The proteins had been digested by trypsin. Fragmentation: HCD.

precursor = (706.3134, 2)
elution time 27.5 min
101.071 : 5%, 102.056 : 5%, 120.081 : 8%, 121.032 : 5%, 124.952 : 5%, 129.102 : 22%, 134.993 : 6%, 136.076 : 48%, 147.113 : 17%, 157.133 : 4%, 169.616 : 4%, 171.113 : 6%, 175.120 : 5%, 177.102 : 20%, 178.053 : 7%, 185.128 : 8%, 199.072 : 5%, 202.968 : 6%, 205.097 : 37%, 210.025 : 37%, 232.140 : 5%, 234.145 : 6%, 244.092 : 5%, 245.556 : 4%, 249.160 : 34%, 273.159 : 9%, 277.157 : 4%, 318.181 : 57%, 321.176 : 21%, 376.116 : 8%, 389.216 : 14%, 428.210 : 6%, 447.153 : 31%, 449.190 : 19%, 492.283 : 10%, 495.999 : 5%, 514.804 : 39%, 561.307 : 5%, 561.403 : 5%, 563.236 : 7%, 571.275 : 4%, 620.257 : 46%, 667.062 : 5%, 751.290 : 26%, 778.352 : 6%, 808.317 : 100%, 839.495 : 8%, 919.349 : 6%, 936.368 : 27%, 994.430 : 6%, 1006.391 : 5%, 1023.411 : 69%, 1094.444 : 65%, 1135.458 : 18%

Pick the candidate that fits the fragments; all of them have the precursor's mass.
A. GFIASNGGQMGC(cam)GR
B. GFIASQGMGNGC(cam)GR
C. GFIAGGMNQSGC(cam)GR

Option B, GFIASQGMGNGC(cam)GR. Tally of matched b and y ions: 9 for A, 13 for B and 8 for C.

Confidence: 99%
Peak identities:
* 808.317 = y8
* 1023.411 = y10
* 1094.444 = y11
* 318.181 = b3
* 620.257 = y6
* 205.097 = b2
* 936.368 = y9
* 751.290 = y7
* 177.102 = a2
* 449.190 = y4
* 389.216 = b4
* 185.128 = internal IA
* 120.081 = immonium F
* 563.236 = y5
* 919.349 = y9-NH3
* 1006.391 = y10-NH3
* 175.120 = y1
* 232.140 = y2
* 101.071 = immonium Q
* 157.133 = internal IA-CO